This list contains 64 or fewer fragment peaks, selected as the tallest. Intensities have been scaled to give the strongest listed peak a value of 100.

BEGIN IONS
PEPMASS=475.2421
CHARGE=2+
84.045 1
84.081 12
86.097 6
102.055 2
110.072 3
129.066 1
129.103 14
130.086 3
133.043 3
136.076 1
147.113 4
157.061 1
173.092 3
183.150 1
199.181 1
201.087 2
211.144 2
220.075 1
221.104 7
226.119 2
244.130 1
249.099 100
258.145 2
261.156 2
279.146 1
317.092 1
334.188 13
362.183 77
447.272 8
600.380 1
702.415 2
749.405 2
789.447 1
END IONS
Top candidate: unassigned
Precursor neutral mass: 948.470 Da

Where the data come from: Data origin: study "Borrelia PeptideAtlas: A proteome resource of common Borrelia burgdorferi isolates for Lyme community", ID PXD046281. The analysed material came from Borreliella burgdorferi. Conditions of this sample: run type: fraction series; strain: B31-5A4; extract: total proteome, high pH reversed-phase fractionation; fraction: fraction 13.